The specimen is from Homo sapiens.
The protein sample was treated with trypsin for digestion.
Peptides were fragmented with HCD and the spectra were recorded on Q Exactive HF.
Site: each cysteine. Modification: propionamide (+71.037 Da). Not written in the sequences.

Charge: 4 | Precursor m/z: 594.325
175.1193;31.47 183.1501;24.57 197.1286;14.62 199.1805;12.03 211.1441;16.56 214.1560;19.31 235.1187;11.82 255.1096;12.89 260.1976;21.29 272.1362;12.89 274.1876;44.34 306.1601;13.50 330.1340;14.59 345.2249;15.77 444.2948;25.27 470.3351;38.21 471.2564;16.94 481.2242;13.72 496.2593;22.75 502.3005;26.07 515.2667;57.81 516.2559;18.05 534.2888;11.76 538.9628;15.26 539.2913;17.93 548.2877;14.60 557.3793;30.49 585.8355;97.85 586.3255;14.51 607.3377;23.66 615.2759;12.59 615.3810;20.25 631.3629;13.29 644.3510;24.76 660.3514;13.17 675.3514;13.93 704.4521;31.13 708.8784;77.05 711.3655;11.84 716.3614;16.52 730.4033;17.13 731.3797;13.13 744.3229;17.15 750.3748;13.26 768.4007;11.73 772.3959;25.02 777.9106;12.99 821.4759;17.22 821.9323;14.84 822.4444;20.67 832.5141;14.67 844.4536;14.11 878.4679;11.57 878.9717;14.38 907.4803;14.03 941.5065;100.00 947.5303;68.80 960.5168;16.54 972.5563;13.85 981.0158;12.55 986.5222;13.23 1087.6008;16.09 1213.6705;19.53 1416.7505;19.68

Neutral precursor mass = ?
2373.271 Da. Working: subtract the proton mass 1.00728 from the m/z, then multiply by 4.

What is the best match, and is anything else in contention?
KVWFFLHPSYKPNDLVEVR (99%)

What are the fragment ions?
175.1193: y1, 211.1441: b2-NH3, 274.1876: y2, 471.2564: y8²⁺, 481.2242: WFF internal, 502.3005: y4, 615.3810: y5, 660.3514: y11²⁺, 708.8784: y12²⁺, 730.4033: y6, 768.4007: y13-H2O²⁺, 821.4759: b6, 844.4536: y7, 907.4803: y15²⁺, 941.5065: y8, 981.0158: y16²⁺, 986.5222: b16²⁺, 1416.7505: y12

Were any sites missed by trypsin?
Cleavage did not occur after K1; the total is 1.

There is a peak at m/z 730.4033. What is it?
That peak, m/z 730.4033, is y6: the last 6 residues (DLVEVR), charge 1+.

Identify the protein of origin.
YEATS domain-containing protein 2 (YEATS2, Q9ULM3), residues 253 to 271.

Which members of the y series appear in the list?
y1, y2, y4, y5, y6, y7, y8, y11, y12, y15 and y16.